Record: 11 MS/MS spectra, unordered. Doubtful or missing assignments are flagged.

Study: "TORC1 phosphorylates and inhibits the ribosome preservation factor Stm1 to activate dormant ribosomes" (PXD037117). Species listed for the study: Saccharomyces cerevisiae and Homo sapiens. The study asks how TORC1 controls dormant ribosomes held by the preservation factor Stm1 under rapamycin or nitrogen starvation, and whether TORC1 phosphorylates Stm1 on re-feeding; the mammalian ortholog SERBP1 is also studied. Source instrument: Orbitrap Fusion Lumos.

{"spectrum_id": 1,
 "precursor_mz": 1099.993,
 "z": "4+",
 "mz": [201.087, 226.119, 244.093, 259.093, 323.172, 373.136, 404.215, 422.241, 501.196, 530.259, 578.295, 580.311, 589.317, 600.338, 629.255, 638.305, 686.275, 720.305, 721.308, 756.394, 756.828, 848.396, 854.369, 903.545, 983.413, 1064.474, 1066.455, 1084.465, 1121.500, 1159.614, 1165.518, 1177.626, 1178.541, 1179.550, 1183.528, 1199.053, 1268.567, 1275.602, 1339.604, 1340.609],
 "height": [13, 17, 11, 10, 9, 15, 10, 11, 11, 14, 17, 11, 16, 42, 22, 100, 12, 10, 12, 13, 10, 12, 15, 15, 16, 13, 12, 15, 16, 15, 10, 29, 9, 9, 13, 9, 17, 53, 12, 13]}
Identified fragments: none
Rank 1: no reliable match
Precursor neutral mass: 4395.943 Da

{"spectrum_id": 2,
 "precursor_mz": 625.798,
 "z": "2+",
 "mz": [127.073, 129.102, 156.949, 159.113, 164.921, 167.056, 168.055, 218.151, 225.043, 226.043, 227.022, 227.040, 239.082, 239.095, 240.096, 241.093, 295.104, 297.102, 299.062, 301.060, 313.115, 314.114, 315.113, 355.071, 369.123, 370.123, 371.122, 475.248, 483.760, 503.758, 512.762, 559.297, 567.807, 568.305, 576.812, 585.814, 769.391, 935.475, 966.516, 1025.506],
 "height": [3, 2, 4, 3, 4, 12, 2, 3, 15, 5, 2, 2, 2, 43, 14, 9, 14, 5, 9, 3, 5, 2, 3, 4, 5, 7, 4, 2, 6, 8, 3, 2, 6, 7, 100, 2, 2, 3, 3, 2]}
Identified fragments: none
Rank 1: not identified
Precursor neutral mass: 1249.581 Da

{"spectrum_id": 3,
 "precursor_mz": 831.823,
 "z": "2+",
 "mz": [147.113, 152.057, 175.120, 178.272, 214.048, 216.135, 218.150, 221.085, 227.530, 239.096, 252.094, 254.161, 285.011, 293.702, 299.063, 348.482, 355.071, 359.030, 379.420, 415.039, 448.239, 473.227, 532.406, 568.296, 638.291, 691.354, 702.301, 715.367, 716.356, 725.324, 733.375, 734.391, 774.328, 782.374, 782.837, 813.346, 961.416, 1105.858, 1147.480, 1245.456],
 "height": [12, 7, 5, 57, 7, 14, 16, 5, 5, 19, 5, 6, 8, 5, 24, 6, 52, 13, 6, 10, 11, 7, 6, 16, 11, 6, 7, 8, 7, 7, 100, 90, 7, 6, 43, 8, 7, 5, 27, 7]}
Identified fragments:
147.113  y1 +K
218.150  y2 +A
448.239  y4 +TE
1245.456  y11
961.416  y9-H3PO4
1147.480  y11-H3PO4
638.291  y12-H3PO4²⁺
725.324  y14-H3PO4²⁺
782.837  p-H3PO4²⁺
Rank 1: DSSKGEDS(+79.97)AEETEAK, 95%
Modifications: phosphorylation on S8
Elemental formula: C61H100N17O35P
Cleavages seen: 4 of 14
Precursor neutral mass: 1661.631 Da

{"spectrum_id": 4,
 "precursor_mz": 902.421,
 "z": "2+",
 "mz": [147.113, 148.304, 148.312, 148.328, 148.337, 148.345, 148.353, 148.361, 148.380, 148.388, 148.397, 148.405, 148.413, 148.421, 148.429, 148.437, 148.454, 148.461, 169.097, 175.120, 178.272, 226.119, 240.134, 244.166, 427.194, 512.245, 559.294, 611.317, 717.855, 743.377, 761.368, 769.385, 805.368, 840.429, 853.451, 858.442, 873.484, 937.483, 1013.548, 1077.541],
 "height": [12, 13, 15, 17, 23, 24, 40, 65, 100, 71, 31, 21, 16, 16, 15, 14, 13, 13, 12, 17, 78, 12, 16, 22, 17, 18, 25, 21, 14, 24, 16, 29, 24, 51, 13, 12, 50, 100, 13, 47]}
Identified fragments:
147.113  y1 +K
244.166  y2 +P
559.294  y5 +PAM(+15.99)
743.377  y7 +PS
840.429  y8 +P
937.483  y9 +P
873.484  y9-CH4SO
1077.541  y11-H3PO4
717.855  y16-H3PO4²⁺
761.368  y17-H3PO4²⁺
512.245  b7-H2O
611.317  b8-H2O
769.385  b10-H3PO4
Rank 1: ALSGGGSVAS(+79.97)PPPSPAM(+15.99)PK, 98%
Modifications: phosphorylation on S10 and oxidation on M17
Elemental formula: C74H123N20O28PS
Cleavages seen: 6 of 18
Precursor neutral mass: 1802.827 Da

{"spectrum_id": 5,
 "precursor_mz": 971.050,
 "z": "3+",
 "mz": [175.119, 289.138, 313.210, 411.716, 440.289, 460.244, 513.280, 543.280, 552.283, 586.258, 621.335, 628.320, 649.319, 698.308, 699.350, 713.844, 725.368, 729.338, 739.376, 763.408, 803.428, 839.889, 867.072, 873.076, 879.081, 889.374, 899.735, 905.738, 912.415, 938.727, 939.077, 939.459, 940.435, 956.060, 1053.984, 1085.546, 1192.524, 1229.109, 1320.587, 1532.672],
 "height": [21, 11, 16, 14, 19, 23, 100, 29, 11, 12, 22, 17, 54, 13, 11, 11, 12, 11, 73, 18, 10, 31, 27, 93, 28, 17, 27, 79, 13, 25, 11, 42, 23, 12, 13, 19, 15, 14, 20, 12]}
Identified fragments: none
Rank 1: no peptide assigned
Precursor neutral mass: 2910.128 Da

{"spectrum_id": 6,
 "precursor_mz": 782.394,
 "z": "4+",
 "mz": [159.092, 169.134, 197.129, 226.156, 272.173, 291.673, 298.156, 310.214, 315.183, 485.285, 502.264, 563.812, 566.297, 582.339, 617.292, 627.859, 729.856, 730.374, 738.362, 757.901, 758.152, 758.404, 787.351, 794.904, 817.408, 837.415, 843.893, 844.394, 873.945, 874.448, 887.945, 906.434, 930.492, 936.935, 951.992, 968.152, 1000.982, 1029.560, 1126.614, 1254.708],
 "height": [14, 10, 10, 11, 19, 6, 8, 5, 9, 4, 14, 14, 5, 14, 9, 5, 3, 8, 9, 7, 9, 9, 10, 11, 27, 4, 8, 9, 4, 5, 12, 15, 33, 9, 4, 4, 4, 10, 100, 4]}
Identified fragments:
272.173  y2 +PR
502.264  y4 +TE
617.292  y5 +D
730.374  y6 +I
817.408  y7 +S
930.492  y8 +L
1029.560  y9 +V
1126.614  y10 +P
563.812  y10²⁺
1254.708  y11 +K
627.859  y11²⁺
226.156  b2 +KP
837.415  b9
787.351  b16²⁺
843.893  b17²⁺ +I
936.935  b18²⁺ +W
1000.982  b19²⁺ +K
906.434  b10-H3PO4
566.297  b12-H3PO4²⁺
738.362  b16-H3PO4²⁺
794.904  b17-H3PO4²⁺
887.945  b18-H3PO4²⁺
951.992  b19-H3PO4²⁺
757.901  p-H3PO4⁴⁺
169.134  PV-CO internal
197.129  PV internal
310.214  PVL internal
315.183  WK internal
159.092  imm. W
758.152  p-H3PO4⁴⁺ 13C
758.404  p-H3PO4⁴⁺ 13C2
844.394  b17²⁺ 13C
Rank 1: KPGPSGPSES(+79.97)PKAASDIWKPVLSIDTEPR, 90%
Modifications: phosphorylation on S10
Elemental formula: C135H217N36O47P
Cleavages seen: 13 of 28
Precursor neutral mass: 3125.547 Da

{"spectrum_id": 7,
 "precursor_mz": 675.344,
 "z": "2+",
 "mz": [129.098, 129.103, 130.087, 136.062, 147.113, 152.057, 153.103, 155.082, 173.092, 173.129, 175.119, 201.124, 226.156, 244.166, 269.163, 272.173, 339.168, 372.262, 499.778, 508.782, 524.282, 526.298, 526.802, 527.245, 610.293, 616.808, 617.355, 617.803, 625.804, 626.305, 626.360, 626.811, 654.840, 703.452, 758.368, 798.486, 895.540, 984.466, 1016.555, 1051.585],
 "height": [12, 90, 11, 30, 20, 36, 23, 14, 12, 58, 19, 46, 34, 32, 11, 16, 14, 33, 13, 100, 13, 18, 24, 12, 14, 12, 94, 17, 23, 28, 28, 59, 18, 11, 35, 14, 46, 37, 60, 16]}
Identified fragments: none
Rank 1: unidentified
Precursor neutral mass: 1348.673 Da

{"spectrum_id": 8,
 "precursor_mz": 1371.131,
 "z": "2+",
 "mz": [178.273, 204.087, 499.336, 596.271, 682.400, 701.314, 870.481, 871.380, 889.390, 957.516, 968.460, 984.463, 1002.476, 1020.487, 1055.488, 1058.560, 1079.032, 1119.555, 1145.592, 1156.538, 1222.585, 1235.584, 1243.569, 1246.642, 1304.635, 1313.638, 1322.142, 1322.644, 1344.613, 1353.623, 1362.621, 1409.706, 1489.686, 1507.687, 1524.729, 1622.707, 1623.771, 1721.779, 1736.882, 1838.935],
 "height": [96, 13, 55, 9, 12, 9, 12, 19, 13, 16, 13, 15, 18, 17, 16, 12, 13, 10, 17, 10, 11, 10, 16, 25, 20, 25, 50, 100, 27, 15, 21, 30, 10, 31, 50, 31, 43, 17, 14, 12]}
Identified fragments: none
Rank 1: no confident match
Precursor neutral mass: 2740.247 Da

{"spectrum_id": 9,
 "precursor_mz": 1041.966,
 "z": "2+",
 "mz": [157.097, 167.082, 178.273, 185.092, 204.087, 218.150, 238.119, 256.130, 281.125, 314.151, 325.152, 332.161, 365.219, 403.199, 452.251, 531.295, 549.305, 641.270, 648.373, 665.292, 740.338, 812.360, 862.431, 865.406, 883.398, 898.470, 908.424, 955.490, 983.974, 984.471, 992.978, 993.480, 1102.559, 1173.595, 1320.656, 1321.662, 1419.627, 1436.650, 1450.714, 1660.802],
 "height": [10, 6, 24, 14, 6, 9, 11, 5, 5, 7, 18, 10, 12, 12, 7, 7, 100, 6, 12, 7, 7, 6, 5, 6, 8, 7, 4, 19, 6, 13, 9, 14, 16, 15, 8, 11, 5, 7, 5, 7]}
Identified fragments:
218.150  y2 +AK
365.219  y3 +F
452.251  y4 +S
549.305  y5 +P
648.373  y6 +V
898.470  y8 +SY
955.490  y9 +G
1102.559  y10 +F
1173.595  y11 +A
1320.656  y12 +F
1660.802  y15 +PNE
185.092  b2 +SP
256.130  b3 +A
531.295  y5-H2O
167.082  b2-H2O
238.119  b3-H2O
325.152  b4-H3PO4
665.292  b7-H3PO4
812.360  b8-H3PO4
883.398  b9-H3PO4
1436.650  b14-H3PO4
157.097  a2
992.978  p-H3PO4²⁺
314.151  PSF-H2O internal
332.161  PSF internal
403.199  PSFA internal
993.480  p-H3PO4²⁺ 13C
1321.662  y12 13C
Rank 1: SPAS(+79.97)PNEFAFGSYVPSFAK, 95%; else S(+79.97)PASPNEFAFGSYVPSFAK, 5%
The doubt is over which residue is modified.
Modifications: phosphorylation on S4
Elemental formula: C94H132N21O31P
Cleavages seen: 13 of 18
Precursor neutral mass: 2081.917 Da

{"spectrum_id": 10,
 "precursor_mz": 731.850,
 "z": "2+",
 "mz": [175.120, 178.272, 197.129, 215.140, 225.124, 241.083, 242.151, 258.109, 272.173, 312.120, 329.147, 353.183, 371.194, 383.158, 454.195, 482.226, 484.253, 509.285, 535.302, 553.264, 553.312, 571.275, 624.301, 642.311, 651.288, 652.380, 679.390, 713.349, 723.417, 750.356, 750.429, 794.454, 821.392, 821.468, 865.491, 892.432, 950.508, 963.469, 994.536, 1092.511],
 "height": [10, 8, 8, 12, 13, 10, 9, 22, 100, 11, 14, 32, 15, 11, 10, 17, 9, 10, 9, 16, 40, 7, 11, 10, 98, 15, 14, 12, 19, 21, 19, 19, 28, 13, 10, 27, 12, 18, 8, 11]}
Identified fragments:
175.120  y1 +R
272.173  y2 +P
651.288  y5 +PTT(+79.97)
750.356  y6 +V
821.392  y7 +A
892.432  y8 +A
963.469  y9 +A
1092.511  y10 +E
371.194  b3 +ELQ
571.275  b5 +EA
642.311  b6 +A
713.349  b7 +A
553.312  y5-H3PO4
652.380  y6-H3PO4
723.417  y7-H3PO4
794.454  y8-H3PO4
865.491  y9-H3PO4
994.536  y10-H3PO4
225.124  b2-H2O
353.183  b3-H2O
553.264  b5-H2O
624.301  b6-H2O
215.140  a2
197.129  VP internal
242.151  LQ internal
258.109  QE internal
329.147  QEA internal
Rank 1: ELQEAAAVPTT(+79.97)PR, 90%; else ELQEAAAVPT(+79.97)TPR, 5%
The doubt is over which residue is modified.
Modifications: phosphorylation on T11
Elemental formula: C59H100N17O24P
Cleavages seen: 8 of 12
Precursor neutral mass: 1461.685 Da

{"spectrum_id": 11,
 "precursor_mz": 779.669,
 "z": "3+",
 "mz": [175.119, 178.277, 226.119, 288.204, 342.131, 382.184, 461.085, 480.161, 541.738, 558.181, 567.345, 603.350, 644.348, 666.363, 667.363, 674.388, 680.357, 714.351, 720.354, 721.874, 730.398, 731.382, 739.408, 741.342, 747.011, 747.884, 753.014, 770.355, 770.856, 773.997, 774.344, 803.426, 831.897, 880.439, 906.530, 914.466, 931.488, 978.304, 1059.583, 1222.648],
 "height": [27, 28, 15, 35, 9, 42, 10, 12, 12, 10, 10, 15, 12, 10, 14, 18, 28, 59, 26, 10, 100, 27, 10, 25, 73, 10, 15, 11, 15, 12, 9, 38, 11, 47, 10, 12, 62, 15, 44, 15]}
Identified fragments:
175.119  y1 +R
288.204  y2 +L
603.350  y5 +SVE
674.388  y6 +A
803.426  y7 +E
931.488  y8 +Q
1059.583  y9 +K
1222.648  y10 +Y
680.357  y11²⁺ +H
880.439  y15²⁺
978.304  b8
558.181  b9²⁺ +H
914.466  y8-NH3
480.161  b4-H3PO4
747.011  p-H3PO4³⁺
773.997  p-NH3³⁺
774.344  p-NH3³⁺ 13C
Rank 1: S(+79.97)RSS(+79.97)PSTDHYKQEASVELR, 65%; else SRS(+79.97)S(+79.97)PSTDHYKQEASVELR, 20%; else S(+79.97)RS(+79.97)SPSTDHYKQEASVELR, 10%
The doubt is over which residue is modified.
Precursor neutral mass: 2335.985 Da